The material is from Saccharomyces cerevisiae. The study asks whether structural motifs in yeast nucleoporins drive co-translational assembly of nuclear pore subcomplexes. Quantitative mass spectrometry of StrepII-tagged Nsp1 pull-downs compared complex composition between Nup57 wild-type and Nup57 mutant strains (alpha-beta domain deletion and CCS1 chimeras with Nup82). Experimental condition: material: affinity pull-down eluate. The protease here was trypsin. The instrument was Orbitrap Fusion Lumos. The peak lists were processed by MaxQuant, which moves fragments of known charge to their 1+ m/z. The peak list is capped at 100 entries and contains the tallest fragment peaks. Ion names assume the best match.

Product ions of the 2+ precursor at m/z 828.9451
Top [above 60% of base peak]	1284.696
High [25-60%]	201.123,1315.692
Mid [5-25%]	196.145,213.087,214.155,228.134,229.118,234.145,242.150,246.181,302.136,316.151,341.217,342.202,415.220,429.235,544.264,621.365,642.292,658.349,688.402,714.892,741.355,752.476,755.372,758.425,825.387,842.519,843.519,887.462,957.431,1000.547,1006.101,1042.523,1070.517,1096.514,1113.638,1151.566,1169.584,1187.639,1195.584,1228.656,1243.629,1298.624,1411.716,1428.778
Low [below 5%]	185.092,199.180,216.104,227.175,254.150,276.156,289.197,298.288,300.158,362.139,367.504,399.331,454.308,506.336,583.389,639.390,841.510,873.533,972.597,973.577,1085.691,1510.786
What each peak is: y2+ +VK at 246.181, y4+ +FL at 506.336, y5+ +D at 621.365, y6+ +H at 758.425, y7+ +E at 887.462, y8+ +I at 1000.547, y9+ +L at 1113.638, y10+ +D at 1228.656, y11+ +S at 1315.692, y11++ at 658.349, y12+ +L at 1428.778, y12++ at 714.892, b2+ +DI at 229.118, b3+ +L at 342.202, b4+ +S at 429.235, b5+ +D at 544.264, b10+ at 1151.566, b11+ +F at 1298.624, b12+ +L at 1411.716, b13+ +V at 1510.786, a2+ at 201.123, int(IL-CO) at 199.180, int(IL) at 227.175, int(LSD) at 316.151
Suggested sequence: DILSDLIEHDFLVK (confident, 99%)
Formula: C76H121N17O24
Monoisotopic mass: 1655.8770 Da
Matched intensity: 44%
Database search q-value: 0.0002
Neutral mass: 1655.876 Da